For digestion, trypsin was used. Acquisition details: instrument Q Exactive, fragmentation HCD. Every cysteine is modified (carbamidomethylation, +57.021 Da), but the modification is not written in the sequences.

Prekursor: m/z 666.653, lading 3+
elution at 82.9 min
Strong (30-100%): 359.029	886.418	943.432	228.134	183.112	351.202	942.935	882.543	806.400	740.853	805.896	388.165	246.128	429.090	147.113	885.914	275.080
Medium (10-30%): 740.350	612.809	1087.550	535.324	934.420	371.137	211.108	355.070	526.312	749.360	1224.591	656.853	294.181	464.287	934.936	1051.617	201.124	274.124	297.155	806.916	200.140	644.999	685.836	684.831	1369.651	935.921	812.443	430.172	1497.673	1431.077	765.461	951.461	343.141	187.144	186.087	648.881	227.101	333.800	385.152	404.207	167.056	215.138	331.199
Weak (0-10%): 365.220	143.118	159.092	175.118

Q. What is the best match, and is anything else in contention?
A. INCLEGSHEFFEAIGFK
P(correct): 0.99
Close rivals: none found

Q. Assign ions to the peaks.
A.
y1 147.113
a2 200.140
b2-NH3 211.108
b2 228.134
y2 294.181
y3 351.202
b3-NH3 371.137
b3 388.165
y4 464.287
y5 535.324
y10^2 612.809
y12^2 684.831
y13-H2O^2 740.350
y13-NH3^2 740.853
y13^2 749.360
y14^2 805.896
y14^2+i 806.400
y15^2 885.914
y15^2+i 886.418
y16-NH3^2 934.420
y16^2 942.935
y16^2+i 943.432
y9 1087.550
y10 1224.591

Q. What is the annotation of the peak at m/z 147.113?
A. The signal at m/z 147.113 is annotated y1: the last residue (K), charge 1+.